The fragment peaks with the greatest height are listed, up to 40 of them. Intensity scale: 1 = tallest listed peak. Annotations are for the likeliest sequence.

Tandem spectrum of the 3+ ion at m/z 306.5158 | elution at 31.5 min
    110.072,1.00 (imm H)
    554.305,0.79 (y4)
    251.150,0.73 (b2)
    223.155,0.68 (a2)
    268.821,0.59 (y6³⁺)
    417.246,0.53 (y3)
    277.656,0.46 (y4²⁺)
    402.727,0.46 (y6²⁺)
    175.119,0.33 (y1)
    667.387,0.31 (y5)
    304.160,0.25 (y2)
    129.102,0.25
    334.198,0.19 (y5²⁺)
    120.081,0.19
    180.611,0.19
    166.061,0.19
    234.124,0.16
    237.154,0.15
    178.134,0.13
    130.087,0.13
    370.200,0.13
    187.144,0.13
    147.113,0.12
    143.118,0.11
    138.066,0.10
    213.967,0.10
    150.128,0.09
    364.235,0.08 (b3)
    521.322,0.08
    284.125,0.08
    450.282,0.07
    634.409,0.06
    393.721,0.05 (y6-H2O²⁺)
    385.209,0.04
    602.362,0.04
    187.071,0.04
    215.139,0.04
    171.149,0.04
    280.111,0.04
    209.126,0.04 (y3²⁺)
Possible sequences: {"LHLHLER": "very high"}
Mods: none
Elemental formula: C41H68N14O10
Precursor mass error: +1.4 ppm
Matched intensity: 70%
Backbone bonds with an ion: 6 of 6
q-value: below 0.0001
From protein: Seizure 6-like protein (Sez6l, Q6P1D5)
Position in protein: 431-437
Protein's organism: Mus musculus
Neutral mass: 916.526 Da
Order not fixed by the main ion series: none

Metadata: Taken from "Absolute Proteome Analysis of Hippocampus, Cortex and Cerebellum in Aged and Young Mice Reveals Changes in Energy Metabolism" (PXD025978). The specimen is from Mus musculus. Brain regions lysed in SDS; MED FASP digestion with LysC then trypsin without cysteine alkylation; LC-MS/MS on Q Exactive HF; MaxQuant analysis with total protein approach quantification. Sample conditions: strain: C57BL/10J; extract: SDS lysate, MED FASP LysC and trypsin digest. Digestion protease: trypsin. Instrument: Q Exactive HF (fragmentation by HCD).